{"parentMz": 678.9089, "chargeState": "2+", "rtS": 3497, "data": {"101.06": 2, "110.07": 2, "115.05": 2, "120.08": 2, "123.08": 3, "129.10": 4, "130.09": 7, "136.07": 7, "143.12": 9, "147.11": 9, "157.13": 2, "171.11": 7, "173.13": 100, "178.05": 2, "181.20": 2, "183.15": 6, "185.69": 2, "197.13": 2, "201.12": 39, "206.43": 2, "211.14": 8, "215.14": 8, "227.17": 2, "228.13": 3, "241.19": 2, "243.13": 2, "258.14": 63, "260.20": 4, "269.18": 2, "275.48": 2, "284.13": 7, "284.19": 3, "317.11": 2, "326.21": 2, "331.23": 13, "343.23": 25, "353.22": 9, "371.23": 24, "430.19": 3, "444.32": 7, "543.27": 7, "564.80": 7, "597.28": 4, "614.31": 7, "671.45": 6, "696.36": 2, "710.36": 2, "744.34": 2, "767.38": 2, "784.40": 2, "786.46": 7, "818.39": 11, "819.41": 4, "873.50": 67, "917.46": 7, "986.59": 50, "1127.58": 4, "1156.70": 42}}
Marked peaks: y(1)-H2O (129.10) | y(1)-NH3 (130.09) | internal IG-CO (143.12) | y(1) (147.11) | internal IG (171.11) | a(2) (173.13) | b(2) (201.12) | internal LI (227.17) | internal NL (228.13) | b(3) (258.14) | y(2) (260.20) | internal SDN (317.11) | y(3) (331.23) | a(4) (343.23) | b(4)-H2O (353.22) | b(4) (371.23) | internal ISDN (430.19) | y(4) (444.32) | y(6) (671.45) | y(7) (786.46) | y(8) (873.50) | y(9) (986.59) | y(11) (1156.70)
Peptide call: SIGLISDNLLALK (confidence 99%)
Modified residues: none
Molecular formula: C61H109N15O19
Calculated mass: 1355.8024 Da
Backbone bonds with an ion: 10 of 12
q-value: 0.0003
Source protein: Uncharacterized FAD-linked oxidoreductase YvdP (yvdP, O06997)
Protein positions: 145-157
Precursor neutral mass: 1355.803 Da
Stretches of unproven order: S1-I2, N8-L9

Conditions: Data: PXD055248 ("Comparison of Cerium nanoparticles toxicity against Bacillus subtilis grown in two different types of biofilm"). Species of origin: Bacillus subtilis. The digesting enzyme was trypsin. MS used: Q Exactive.